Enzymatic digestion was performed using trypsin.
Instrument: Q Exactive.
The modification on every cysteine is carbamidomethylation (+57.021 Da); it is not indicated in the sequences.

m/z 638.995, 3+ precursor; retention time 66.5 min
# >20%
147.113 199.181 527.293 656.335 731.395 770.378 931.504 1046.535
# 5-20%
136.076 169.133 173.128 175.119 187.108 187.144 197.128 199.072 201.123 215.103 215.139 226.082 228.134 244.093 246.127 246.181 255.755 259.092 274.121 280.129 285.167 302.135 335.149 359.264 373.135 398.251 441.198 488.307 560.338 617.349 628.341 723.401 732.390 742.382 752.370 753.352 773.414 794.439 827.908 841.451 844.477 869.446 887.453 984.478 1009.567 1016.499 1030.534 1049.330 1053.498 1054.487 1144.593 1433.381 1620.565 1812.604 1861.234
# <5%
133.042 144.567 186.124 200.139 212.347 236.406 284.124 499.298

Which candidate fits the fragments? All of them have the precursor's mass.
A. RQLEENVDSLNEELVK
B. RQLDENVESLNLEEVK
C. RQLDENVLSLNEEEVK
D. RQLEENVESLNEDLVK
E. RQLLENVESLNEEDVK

A (RQLEENVDSLNEELVK).

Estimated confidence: 99%
Peak assignments:
y1 147.113
int(SL-28) 173.128
int(VD-28) 187.108
int(LN-28) 200.139
int(SL) 201.123
int(VD) 215.103
int(EN-18) 226.082
int(LN) 228.134
int(EN) 244.093
y2 246.181
int(EE) 259.092
int(VDS-18) 284.124
b2 285.167
int(VDS) 302.135
y3 359.264
int(EEN) 373.135
b3 398.251
y4 488.307
a4 499.298
b4 527.293
y5 617.349
a5 628.341
b5 656.335
y6 731.395
a6 742.382
b6-18 752.370
b6-17 753.352
b6 770.378
a7 841.451
y7 844.477
b7 869.446
y8 931.504
b8 984.478
y9 1046.535
b9-18 1053.498
b9-17 1054.487